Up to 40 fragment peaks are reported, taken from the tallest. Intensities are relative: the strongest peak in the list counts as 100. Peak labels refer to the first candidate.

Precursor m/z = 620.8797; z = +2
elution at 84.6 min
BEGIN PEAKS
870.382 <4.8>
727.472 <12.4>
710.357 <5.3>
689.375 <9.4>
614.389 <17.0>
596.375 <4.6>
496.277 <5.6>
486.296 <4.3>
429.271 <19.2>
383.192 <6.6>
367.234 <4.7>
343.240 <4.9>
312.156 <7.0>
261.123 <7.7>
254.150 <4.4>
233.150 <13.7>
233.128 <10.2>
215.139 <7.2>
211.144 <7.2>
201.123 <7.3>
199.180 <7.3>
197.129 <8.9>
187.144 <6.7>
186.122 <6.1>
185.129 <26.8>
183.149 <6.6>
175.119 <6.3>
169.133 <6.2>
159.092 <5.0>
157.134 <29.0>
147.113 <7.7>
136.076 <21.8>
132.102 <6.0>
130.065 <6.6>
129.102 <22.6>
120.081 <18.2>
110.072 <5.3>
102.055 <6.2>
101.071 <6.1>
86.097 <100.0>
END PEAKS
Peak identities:
132.10 y1
233.15 y2
429.27 y4
614.39 y6
727.47 y7
185.13 b2
215.14 y2-H2O
596.38 y6-H2O
383.19 b4-H2O
496.28 b5-H2O
157.13 a2
169.13 internal PV-CO
186.12 internal GK
197.13 internal PV
201.12 internal SL
86.10 imm L/I
102.06 imm E
Putative IDs:
  ALESLLGKPVTL | confident, 99%
Mods: none
Monoisotopic mass: 1239.7438 Da
Mass error: +0.8 ppm
Bonds covered: 6 of 11
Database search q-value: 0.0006
Protein: Phosphoglycerate kinase (GL50803_0090872, A8BGV6)
Observed mass: 1239.745 Da
Stretches of unproven order: A1-L2, E3-L5, G7-K8, P9-V10

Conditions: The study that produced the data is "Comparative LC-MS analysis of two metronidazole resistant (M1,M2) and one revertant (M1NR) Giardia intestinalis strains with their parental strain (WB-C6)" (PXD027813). The material is from Giardia lamblia ATCC 50803. Conditions of this sample: material: trophozoite cells; medium: TYI-S-33; strain: WB-C6; genotype: parental, metronidazole sensitive. Enzyme used for proteolysis: trypsin. Measured on Q Exactive Plus (HCD).